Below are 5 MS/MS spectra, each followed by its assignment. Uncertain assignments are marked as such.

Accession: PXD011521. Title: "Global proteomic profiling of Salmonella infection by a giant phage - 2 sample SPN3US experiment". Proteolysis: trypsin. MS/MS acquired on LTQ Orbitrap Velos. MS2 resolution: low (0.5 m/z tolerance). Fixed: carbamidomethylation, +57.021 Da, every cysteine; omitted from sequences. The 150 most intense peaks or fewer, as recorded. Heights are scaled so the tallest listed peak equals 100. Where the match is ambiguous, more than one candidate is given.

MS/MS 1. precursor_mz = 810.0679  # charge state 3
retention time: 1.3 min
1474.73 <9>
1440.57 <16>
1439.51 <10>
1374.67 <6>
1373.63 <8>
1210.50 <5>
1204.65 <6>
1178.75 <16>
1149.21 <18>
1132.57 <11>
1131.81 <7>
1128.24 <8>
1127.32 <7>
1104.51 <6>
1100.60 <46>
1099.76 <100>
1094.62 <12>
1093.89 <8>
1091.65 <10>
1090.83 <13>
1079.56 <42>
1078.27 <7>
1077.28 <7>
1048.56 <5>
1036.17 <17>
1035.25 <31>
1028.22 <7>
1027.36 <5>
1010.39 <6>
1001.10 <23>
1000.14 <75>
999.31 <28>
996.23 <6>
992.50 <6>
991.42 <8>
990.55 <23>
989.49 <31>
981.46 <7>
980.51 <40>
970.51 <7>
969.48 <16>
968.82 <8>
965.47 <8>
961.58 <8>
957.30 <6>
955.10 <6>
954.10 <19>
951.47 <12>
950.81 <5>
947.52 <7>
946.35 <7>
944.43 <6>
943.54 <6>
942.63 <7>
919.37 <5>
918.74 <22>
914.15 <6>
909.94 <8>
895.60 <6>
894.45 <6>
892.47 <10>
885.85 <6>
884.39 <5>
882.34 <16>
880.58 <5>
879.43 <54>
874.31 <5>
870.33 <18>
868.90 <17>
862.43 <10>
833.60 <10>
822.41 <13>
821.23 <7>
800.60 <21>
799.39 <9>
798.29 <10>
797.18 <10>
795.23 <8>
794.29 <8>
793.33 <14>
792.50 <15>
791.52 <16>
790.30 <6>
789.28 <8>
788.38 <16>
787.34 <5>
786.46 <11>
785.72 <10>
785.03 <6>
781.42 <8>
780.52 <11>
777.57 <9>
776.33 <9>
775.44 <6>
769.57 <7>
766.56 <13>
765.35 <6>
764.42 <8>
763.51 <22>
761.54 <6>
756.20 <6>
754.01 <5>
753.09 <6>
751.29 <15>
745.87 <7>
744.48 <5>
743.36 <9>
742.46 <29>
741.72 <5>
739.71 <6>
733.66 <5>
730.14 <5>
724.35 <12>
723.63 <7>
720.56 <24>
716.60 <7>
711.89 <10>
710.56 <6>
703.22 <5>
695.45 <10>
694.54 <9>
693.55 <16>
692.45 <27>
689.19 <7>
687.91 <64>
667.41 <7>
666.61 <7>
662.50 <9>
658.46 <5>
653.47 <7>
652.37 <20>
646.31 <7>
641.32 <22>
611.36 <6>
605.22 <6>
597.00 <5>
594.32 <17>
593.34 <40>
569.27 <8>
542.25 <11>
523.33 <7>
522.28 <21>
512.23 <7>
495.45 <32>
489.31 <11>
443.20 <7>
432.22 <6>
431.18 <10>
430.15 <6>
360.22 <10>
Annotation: b(3) = 360.22 | b(4) = 431.18 | y(9)++ = 495.45 | y(4) = 522.28 | y(4) isotope = 523.33 | y(5) = 593.34 | y(5) isotope = 594.32 | b(6) = 641.32 | y(6) = 692.45 | y(6) isotope = 693.55 | b(13)++ = 720.56 | y(7) = 763.51 | y(7) isotope = 764.42 | b(7) = 788.38 | b(7) isotope = 789.28 | b(15)++ = 833.60 | b(16)++ = 868.90 | y(8) = 892.47 | y(16)++ = 894.45 | b(17)++ = 918.74 | y(17)++ = 951.47 | b(18)++ = 954.10 | y(9) = 989.49 | y(9) isotope = 990.55 | y(19)++ = 1035.25 | y(20)++ = 1099.76 | y(10) = 1104.51 | y(21)++ = 1149.21
Call: MVQ[+0.9840]APIFHVNADDPEAVAFVTR
ID confidence: medium
Competing matches: MVQAPIFHVN[+0.9840]ADDPEAVAFVTR (very low)
Positional isomers that this scan does not fully resolve.

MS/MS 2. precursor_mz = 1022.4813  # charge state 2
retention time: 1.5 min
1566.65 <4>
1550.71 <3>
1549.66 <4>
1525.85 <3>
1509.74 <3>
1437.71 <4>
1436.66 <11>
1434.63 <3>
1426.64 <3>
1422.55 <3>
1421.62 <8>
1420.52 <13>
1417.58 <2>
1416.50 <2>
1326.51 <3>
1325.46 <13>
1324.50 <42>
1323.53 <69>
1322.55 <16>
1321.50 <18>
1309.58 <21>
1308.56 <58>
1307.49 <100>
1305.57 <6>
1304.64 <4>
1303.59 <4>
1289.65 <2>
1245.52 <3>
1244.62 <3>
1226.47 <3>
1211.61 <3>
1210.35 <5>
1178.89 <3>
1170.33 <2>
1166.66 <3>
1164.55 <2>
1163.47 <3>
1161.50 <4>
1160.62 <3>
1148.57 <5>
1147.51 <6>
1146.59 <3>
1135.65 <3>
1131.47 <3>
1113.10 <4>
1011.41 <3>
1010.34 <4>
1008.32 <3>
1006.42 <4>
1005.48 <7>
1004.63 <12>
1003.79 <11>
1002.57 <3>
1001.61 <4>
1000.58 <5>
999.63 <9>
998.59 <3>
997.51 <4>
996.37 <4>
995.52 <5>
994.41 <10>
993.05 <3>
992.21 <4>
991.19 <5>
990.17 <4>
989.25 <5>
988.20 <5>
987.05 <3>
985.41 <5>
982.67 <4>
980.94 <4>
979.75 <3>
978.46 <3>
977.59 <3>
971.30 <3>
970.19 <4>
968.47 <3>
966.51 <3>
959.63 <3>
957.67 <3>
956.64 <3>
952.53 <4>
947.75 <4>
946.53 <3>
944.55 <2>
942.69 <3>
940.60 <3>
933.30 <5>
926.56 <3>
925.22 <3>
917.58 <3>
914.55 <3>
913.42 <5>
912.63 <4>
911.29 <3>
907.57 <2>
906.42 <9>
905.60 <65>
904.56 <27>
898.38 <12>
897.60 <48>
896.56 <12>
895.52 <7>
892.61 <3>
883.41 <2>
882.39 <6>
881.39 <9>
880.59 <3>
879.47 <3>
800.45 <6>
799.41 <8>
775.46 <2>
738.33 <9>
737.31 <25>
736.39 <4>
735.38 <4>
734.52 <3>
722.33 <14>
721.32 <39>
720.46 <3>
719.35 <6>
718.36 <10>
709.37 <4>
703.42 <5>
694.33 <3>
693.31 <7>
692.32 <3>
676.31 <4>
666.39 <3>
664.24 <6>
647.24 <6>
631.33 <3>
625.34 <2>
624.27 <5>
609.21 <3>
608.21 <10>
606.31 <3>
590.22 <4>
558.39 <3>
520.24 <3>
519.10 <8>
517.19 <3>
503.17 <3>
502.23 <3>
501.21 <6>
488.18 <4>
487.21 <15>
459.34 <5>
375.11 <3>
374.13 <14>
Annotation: y(4) = 519.10 | y(4) isotope = 520.24 | b(5) = 624.27 | b(5) isotope = 625.34 | y(5) = 647.24 | a(6) = 709.37 | y(6) = 718.36 | b(6) = 737.31 | b(6) isotope = 738.33 | y(7) = 881.39 | y(7) isotope = 882.39 | y(15)-H2O++ = 896.56 | y(15)++ = 905.60 | y(8) = 994.41 | y(8) isotope = 995.52 | b(10) = 1163.47 | y(11) = 1307.49 | y(11) isotope = 1308.56 | y(12) = 1420.52 | y(12) isotope = 1421.62 | y(13) = 1549.66 | y(13) isotope = 1550.71
Call: YAP[+15.9949]FEIPSEIYAQWDAK
ID confidence: very low
Competing matches: YAPFEIP[+15.9949]SEIYAQWDAK (very low)
Positional isomers that this scan does not fully resolve.

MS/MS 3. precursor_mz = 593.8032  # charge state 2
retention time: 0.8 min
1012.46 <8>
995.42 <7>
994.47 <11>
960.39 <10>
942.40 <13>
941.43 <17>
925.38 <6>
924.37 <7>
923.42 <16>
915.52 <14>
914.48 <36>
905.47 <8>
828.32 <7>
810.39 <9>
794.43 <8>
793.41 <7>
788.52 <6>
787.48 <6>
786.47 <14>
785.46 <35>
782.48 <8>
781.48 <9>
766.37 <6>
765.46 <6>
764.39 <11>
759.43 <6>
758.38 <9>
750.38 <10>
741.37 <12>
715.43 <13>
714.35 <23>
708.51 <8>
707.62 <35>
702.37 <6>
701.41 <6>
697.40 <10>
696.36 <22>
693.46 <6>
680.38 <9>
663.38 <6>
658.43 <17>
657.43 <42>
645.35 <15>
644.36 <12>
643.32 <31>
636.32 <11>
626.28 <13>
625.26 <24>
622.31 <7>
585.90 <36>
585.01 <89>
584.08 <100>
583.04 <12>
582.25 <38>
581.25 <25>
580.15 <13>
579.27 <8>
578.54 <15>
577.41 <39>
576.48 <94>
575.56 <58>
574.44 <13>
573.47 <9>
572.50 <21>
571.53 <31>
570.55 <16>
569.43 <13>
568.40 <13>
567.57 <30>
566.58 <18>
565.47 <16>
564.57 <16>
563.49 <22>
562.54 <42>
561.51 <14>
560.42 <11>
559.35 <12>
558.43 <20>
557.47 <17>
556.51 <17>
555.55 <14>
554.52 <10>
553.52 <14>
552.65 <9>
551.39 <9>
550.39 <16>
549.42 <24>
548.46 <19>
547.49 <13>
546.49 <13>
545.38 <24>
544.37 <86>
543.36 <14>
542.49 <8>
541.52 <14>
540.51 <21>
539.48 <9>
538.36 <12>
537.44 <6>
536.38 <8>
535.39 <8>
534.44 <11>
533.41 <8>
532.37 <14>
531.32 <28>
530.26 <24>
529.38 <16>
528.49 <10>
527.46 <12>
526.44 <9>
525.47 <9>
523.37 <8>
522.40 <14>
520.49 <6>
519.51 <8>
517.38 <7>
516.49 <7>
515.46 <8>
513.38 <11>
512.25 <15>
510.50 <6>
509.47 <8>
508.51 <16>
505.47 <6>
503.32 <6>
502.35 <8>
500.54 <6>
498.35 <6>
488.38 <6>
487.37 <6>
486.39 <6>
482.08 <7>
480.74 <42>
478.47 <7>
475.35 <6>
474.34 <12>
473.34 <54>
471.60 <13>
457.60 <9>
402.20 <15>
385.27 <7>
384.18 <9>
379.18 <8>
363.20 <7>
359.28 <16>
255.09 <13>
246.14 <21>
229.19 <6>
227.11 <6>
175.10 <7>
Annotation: y(1) = 175.10 | y(2)-NH3 = 229.19 | y(2) = 246.14 | b(2)-H2O = 255.09 | y(3) = 359.28 | b(3)-H2O = 384.18 | b(3) = 402.20 | y(4) = 473.34 | y(4) isotope = 474.34 | b(4)-H2O = 512.25 | b(4) = 530.26 | y(5) = 544.37 | y(5) isotope = 545.38 | b(5)-H2O = 625.26 | b(5) = 643.32 | b(5) isotope = 644.36 | y(6) = 657.43 | y(6) isotope = 658.43 | b(6)-H2O = 696.36 | b(6)-H2O isotope = 697.40 | b(6) = 714.35 | b(6) isotope = 715.43 | y(7) = 785.46 | y(7) isotope = 786.47 | b(7)-H2O = 810.39 | b(7) = 828.32 | y(8) = 914.48 | y(8) isotope = 915.52 | b(8)-H2O = 923.42 | b(8) = 941.43 | b(9)-H2O = 994.47 | b(9) = 1012.46
Call: [+42.0106]-TEEQLANIAR
ID confidence: medium

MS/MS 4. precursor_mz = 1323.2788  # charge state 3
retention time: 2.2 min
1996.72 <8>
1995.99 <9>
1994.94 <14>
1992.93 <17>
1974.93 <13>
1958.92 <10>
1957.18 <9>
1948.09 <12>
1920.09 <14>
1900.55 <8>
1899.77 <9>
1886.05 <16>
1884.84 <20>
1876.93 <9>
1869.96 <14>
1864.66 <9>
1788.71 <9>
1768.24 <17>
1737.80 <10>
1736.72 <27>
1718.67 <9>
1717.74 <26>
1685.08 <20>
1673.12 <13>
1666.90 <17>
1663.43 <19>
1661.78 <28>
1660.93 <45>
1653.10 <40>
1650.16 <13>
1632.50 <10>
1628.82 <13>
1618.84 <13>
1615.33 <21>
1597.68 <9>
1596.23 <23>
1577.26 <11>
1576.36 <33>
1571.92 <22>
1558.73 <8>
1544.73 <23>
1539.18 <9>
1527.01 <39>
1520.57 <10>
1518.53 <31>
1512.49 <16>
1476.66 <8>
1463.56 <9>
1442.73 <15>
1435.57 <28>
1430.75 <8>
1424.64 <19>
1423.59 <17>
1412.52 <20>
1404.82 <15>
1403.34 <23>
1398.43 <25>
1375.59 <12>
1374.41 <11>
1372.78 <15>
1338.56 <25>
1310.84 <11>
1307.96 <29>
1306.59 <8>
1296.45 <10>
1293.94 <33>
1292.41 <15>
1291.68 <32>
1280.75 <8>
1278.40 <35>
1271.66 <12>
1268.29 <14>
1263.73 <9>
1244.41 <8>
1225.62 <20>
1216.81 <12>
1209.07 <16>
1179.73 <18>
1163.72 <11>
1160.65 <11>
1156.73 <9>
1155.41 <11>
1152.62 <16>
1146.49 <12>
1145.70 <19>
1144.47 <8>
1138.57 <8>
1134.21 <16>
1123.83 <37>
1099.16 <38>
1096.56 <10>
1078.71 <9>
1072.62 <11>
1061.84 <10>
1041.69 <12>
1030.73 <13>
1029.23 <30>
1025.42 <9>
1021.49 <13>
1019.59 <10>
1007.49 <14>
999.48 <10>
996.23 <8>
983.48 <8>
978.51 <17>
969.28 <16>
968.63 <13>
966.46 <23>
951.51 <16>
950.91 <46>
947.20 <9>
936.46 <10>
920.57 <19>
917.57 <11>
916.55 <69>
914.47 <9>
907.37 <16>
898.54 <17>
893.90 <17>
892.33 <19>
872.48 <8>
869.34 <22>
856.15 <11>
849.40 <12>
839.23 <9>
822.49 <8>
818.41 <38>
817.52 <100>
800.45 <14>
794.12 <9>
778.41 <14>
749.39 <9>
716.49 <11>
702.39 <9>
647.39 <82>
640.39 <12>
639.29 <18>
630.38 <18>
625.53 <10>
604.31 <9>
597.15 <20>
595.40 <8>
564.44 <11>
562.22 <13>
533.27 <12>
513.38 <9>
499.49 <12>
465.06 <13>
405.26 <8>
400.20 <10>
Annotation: y(3) = 405.26 | y(4) = 533.27 | y(5) = 647.39 | y(7)-NH3 = 800.45 | y(7) = 817.52 | y(7) isotope = 818.41 | b(8)-H2O = 822.49 | y(8)-H2O = 898.54 | y(8) = 916.55 | y(8) isotope = 917.57 | b(17)++ = 950.91 | y(17)++ = 978.51 | y(10) = 1144.47 | y(11) = 1291.68 | y(12) = 1404.82 | b(27)++ = 1527.01 | b(28)++ = 1576.36 | y(14) = 1666.90 | y(16) or y(33)++ = 1884.84
Call: AQQLAQSIEEQDDDTNLIAFAM[+15.9949]N[+0.9840]LFDIVGINQDDR
ID confidence: very low
Competing matches: AQQLAQSIEEQDDDTN[+0.9840]LIAFAM[+15.9949]NLFDIVGINQDDR (very low); AQQLAQSIEEQ[+0.9840]DDDTNLIAFAM[+15.9949]NLFDIVGINQDDR (very low)
Positional isomers that this scan does not fully resolve.

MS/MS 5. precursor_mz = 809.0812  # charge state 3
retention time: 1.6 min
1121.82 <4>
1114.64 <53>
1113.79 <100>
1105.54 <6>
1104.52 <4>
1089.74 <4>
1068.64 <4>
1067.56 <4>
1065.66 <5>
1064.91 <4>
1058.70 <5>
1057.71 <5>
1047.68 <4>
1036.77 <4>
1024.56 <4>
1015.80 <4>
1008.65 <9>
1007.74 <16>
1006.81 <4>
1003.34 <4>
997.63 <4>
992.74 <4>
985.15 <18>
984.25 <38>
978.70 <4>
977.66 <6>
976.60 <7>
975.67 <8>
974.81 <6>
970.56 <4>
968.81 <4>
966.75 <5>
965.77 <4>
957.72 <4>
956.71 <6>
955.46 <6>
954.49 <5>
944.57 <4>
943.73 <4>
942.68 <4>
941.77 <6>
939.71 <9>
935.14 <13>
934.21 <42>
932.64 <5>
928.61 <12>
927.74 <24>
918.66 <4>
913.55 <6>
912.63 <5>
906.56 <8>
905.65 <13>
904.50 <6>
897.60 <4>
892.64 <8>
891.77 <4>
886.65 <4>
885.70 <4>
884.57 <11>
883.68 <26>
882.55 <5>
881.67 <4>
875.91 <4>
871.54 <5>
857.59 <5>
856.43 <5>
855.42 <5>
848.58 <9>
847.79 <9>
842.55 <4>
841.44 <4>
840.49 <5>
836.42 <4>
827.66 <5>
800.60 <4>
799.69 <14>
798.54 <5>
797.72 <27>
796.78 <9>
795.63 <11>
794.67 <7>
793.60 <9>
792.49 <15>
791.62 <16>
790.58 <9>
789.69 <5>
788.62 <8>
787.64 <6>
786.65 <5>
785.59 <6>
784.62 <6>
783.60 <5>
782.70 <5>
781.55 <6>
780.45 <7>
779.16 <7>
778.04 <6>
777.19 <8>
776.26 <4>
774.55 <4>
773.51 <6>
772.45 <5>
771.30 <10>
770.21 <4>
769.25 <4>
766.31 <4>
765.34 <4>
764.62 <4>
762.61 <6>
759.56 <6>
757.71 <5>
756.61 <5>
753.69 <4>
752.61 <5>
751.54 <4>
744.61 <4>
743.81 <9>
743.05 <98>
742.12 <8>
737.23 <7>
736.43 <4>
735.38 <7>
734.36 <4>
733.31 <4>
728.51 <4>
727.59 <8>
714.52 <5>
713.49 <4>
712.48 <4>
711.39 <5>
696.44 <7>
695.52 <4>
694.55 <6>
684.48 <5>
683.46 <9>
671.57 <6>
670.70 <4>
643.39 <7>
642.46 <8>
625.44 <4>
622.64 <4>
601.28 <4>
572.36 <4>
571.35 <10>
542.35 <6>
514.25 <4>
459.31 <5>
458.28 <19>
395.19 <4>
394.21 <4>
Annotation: y(4) = 458.28 | y(4) isotope = 459.31 | y(5) = 571.35 | y(5) isotope = 572.36 | b(5) = 601.28 | y(6) = 642.46 | y(8) = 842.55 | y(9) = 913.55 | b(18)++ = 927.74 | b(19)++ = 984.25 | y(11) = 1113.79 | y(11) isotope = 1114.64
Call: DSLRELGLDQAIAEAAEAIPDAR picked at isotope +1
ID confidence: fairly high
Formula: C102H170N30O38 | Bond coverage: 7 of 22